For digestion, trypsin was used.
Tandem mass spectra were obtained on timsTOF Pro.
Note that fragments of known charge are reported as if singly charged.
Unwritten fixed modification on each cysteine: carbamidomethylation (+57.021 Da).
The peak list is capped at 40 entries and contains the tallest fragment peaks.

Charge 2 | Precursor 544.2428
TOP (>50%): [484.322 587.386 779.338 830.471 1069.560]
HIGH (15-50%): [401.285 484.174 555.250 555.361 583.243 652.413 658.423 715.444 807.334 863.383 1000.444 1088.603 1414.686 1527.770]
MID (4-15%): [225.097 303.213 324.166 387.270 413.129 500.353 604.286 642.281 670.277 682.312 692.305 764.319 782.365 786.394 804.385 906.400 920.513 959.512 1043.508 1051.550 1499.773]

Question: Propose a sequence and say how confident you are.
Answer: SHVCWHVY
P(correct): 0.99
Also possible: nothing close

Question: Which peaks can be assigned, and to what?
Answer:
* 225.097 = b2
* 324.166 = b3
* 604.286 = y4
* 642.281 = a5
* 670.277 = b5
* 764.319 = y5
* 779.338 = a6
* 807.334 = b6
* 863.383 = y6
* 906.400 = b7
* 1000.444 = y7

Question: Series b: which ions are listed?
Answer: b2, b3, b5, b6 and b7.